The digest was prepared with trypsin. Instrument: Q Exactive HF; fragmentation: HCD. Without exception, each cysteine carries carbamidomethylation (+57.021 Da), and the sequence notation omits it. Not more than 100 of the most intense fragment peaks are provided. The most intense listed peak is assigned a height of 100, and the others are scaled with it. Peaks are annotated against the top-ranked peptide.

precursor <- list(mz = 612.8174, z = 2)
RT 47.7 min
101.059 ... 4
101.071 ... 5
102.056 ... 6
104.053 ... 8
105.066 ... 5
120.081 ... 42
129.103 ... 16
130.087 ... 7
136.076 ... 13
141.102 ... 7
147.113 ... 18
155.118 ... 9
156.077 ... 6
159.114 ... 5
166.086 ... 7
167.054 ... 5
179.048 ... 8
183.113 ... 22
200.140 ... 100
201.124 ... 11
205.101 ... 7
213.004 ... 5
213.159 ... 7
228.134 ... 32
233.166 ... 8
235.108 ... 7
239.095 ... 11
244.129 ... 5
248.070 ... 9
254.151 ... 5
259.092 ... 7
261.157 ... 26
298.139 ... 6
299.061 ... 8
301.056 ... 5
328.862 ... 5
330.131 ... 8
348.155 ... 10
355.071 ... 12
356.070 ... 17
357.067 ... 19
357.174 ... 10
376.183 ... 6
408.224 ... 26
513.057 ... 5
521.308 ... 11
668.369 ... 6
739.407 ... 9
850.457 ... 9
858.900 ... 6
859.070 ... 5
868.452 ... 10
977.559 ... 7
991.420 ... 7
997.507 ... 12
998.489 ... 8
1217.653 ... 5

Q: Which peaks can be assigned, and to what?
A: y1 at 147.113 | y2 at 261.157 | y3 at 408.224 | y4 at 521.308 | y5 at 668.369 | y6 at 739.407 | y7 at 868.452 | y8 at 997.507 | b2 at 228.134 | b3 at 357.174 | y1-H2O at 129.103 | y1-NH3 at 130.087 | y2-NH3 at 244.129 | y7-H2O at 850.457 | a2 at 200.140 | internal EE at 259.092 | internal EEA at 330.131 | internal EAF at 348.155 | immonium E at 102.056 | immonium F at 120.081

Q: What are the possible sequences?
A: NLEEAFIFNK
Estimated probability: 99%

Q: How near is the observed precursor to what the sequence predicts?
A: The error is +1.3 ppm relative to the theoretical m/z of 612.8166.